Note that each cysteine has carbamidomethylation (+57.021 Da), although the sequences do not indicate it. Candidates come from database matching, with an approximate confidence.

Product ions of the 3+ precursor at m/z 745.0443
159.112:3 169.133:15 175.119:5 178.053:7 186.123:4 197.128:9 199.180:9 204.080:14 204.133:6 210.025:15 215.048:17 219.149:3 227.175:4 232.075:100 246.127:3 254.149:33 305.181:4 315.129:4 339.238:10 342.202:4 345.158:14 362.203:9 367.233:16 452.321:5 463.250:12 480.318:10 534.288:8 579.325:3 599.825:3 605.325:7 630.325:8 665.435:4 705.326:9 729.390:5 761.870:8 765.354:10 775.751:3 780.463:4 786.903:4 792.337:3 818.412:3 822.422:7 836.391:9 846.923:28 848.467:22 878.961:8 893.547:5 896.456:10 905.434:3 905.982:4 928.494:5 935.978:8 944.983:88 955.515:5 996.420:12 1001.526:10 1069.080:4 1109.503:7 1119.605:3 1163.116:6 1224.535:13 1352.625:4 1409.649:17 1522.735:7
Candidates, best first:
1. ACIPVGLLGKDICACAATGTGK: 99%
Modified residues: only the fixed ones
Chemical formula: C93H161N27O30S3
Theoretical neutral mass: 2232.1065 Da
Mass error: +2.1 ppm
Source protein: Probable ATP-dependent RNA helicase DDX27 (Ddx27, Q921N6)
Position in protein: 213-234
Organism: Mus musculus
Measured neutral mass: 2232.111 Da
Assigned peaks: PV-CO internal at 169.13, y2-H2O at 186.12, PV internal at 197.13, LL-CO internal at 199.18, a2 at 204.08, y2 at 204.13, LL internal at 227.18, b2 at 232.08, PVG internal at 254.15, y3 at 305.18, b3 at 345.16, y4 at 362.20, IPVG internal at 367.23, y5 at 463.25, PVGLL internal at 480.32, y6 at 534.29, y7 at 605.33, y19³⁺ at 630.33, y14²⁺ at 705.33, y15²⁺ at 761.87, y8 at 765.35, y16²⁺ at 818.41, y9 at 836.39, y17²⁺ at 846.92, y18²⁺ at 896.46, y19-H2O²⁺ at 935.98, y19²⁺ at 944.98, y10 at 996.42, y20²⁺ at 1001.53, y11 at 1109.50, y12 at 1224.54, y13 at 1352.63, y14 at 1409.65, y15 at 1522.74

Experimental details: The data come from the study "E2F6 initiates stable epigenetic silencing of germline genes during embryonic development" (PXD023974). Taxonomy: Mus musculus. Sample conditions: strain: E14TG2a embryonic stem cells; material: nuclear extract; genotype: 3xHA-E2F6 expressing; treatment: anti-HA immunoprecipitation. Mass spectrometer used: Q Exactive Plus.